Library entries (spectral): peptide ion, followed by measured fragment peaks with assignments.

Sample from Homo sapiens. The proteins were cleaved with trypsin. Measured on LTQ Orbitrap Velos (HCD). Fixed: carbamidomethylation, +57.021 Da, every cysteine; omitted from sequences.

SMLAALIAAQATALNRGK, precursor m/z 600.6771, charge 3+
102.0550 7
104.0527 11 imm. M
110.0708 8
114.5424 5
120.0807 35
124.5205 6
129.1019 27 y1-H2O
136.0752 23
142.1219 7
143.0812 100 int AA
147.1127 6 y1
157.1330 17 int LA-CO
175.1187 9
183.1485 12
185.1279 30 int LA
191.0843 93 a2
199.1792 12
200.1025 6 int AQ
211.1434 8
219.0791 69 b2
251.1204 9
256.1647 36 int LAA
298.2111 15 int ALI
304.3038 17
304.3747 6
327.2018 9
332.1615 17 b3
341.2526 8
369.2480 22 int LAAL
398.2375 9
440.2841 9
443.2360 7
461.9276 7
474.2375 7 b5
474.2764 10 y4
658.3963 14 y6
678.3472 7
759.4434 25 y7
830.4801 25 y8
859.8735 8
881.3246 7
922.4615 9
944.2159 7
958.5407 29 y9
1029.5753 32 y10
1100.6108 41 y11
1213.6829 9
1305.5057 8
Assignment confidence: 0.99

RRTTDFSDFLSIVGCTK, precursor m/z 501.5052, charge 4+
101.0710 5
102.0552 4
103.0546 2
106.9845 2
110.0712 4
120.0806 100 imm. F
129.1019 8 y1-H2O
130.0856 3 y1-NH3
133.0428 4 imm. C(cam)
136.0752 7
142.9397 2
143.1175 4
147.1123 3 y1
157.1329 7
159.7106 2
173.1279 8
175.1181 12
185.1278 5
191.1172 48
197.1277 4
201.1229 4
215.1383 8
219.1121 46
227.1013 3
229.0757 12
243.1332 28
246.1261 3
248.1593 5 y2
287.1743 5
295.8992 2
301.1334 3
312.7249 2
314.1697 4
315.6671 3 b5 2+
332.1948 7
338.9557 2
342.2017 5
380.3318 2
408.1913 3 y3
425.2492 7
442.2417 4
442.2758 70
451.8446 2
461.2374 7
465.2103 20 y4
490.2316 21 b8 2+
541.3432 40
563.7648 7 b9 2+
564.2770 25 y5
620.3032 3 b10 2+
652.3796 2
654.8174 5 b11-H2O 2+
663.8209 4 b11 2+
670.3846 43
677.3622 4 y6
729.4001 3
742.4753 3
764.3945 9 y7
783.4692 43
854.5065 15
874.5144 2
1028.0988 2
1089.5000 3
1909.9784 3
Assignment confidence: 0.99

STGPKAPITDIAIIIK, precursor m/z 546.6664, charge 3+
102.0550 28
103.5921 19
104.0526 19
107.0194 18
109.4413 17
110.0709 17
113.5654 17
116.0704 40
120.0805 74
120.2446 19
129.0653 39
129.1019 84 y1-H2O
130.0858 28 y1-NH3
131.3112 20
143.0809 24
147.1123 50 y1
150.1361 20
150.4334 19
161.0913 35 a2
175.1183 31
185.1279 25
185.1643 22
189.0863 48 b2
201.1228 48
215.1380 100
229.1178 28
246.1258 30
260.1958 31 y2
298.2113 37 int IAI
352.2051 23
359.1919 20
376.6338 23
412.2994 20
413.2385 35 int DIAI
486.2906 22
486.3640 28 y4
531.2883 25
542.2913 78 b6
557.3994 59 y5
559.3103 22
670.4833 28 y6
724.0875 25
752.4232 27 b8
756.4382 24
785.5078 44 y7
886.5532 31 y8
951.5666 33
968.4979 40 b10
981.7131 22
998.5630 43
1081.1897 21
1103.7965 25
1242.8721 22
Assignment confidence: 0.99

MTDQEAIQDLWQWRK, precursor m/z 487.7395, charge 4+
101.0708 62 imm. Q
102.0549 71 imm. E
104.0527 61 imm. M
112.6183 13
120.0808 31
129.1018 50 y1-H2O
130.0650 27
130.0855 13 y1-NH3
131.1175 29
133.0606 15
142.9377 16
147.1122 16 y1
147.3232 12
157.1331 39
159.0912 100 imm. W
160.0783 22
185.1276 16
198.0867 16
199.1802 72
201.1226 33
205.0997 17 a2
216.0980 15
226.0813 29
227.0652 23
227.1750 27
230.7378 20
230.7511 26
233.0947 38 b2
241.0820 17
242.1491 15
244.0917 88
258.1060 13
303.2136 21 y2
312.1175 15
329.1857 13
331.1963 13
345.1369 15 int TDQ
357.1757 52 int IQD
365.1465 32
432.2563 18
456.1682 13
465.4541 13
476.1789 28 b4
500.1966 13
515.0709 15
545.2177 20
571.7889 28 y8-NH3 2+
579.3234 25
580.0505 15
580.8029 19
600.3243 16 y4-NH3
605.2217 49 b5
617.3475 80 y4
618.8427 16
630.3445 15
658.2464 17 b6-H2O
676.2534 27 b6
692.4069 25
803.4268 85 y5
821.4523 15
916.5106 36 y6
1031.5391 62 y7
1159.5981 20 y8
1346.6613 13
Assignment confidence: 0.99